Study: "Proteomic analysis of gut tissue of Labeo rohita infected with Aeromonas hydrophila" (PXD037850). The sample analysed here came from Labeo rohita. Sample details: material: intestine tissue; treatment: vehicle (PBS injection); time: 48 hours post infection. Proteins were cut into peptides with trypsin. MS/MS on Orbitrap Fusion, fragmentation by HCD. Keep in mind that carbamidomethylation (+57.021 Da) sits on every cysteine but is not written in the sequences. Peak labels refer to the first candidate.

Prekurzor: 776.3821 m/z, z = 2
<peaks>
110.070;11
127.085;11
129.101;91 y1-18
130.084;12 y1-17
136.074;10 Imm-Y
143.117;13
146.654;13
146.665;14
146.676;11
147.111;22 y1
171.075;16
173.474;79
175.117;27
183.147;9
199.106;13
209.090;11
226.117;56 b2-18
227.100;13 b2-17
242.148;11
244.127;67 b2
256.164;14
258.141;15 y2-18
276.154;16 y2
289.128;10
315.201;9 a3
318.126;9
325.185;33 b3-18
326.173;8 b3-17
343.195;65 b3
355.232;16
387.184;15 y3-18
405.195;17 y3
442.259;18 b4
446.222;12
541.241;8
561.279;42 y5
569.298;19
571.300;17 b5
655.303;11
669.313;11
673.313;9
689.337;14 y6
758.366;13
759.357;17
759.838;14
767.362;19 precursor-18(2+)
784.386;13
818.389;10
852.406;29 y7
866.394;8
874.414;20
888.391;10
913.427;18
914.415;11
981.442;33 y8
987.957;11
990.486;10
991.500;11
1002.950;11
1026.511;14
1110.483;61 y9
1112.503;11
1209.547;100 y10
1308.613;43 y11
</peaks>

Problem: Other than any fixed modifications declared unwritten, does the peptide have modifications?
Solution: Nope.

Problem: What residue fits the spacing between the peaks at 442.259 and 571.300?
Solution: The interval measures 129.041 and matches glutamate (E), residue mass 129.043.

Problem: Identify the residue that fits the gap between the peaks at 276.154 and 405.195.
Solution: The match is glutamate (E): gap 129.041, residue mass 129.043.

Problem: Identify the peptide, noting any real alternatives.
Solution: DKVVEEYQGVEEK
Posterior probability: 0.99